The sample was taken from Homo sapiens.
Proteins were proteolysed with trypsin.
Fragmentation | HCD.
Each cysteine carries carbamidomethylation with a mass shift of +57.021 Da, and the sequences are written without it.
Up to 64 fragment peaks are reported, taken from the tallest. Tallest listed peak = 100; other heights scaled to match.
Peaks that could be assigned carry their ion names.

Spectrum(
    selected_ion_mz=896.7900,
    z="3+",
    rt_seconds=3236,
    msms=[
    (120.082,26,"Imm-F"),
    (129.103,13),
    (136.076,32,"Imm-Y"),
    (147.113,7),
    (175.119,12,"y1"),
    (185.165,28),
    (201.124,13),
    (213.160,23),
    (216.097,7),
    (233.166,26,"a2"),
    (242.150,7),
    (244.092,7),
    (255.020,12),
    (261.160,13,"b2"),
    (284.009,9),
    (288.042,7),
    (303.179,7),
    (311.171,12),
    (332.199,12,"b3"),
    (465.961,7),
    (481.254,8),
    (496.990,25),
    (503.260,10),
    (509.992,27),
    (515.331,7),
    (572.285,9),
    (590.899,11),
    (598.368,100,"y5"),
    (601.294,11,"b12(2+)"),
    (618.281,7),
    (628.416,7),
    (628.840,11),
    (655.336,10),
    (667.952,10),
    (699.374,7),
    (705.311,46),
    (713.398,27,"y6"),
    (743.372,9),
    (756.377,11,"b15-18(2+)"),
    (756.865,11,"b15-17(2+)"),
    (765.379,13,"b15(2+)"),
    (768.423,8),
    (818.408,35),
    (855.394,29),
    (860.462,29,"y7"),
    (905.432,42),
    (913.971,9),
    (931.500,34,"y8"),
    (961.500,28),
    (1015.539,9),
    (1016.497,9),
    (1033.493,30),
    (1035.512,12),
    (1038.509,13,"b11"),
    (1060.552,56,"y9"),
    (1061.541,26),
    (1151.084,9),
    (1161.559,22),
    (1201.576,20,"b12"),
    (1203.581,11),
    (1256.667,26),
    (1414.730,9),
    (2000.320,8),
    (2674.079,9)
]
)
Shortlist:
#1 IFAVGGHNGNAYLNTVEAFDPVLNR [high, 90%]
Chemical formula: C121H182N34O36
Error: +1.0 ppm
Matched intensity: 39%
Source protein: Kelch-like protein 8 (KLHL8, Q9P2G9)
Species: Homo sapiens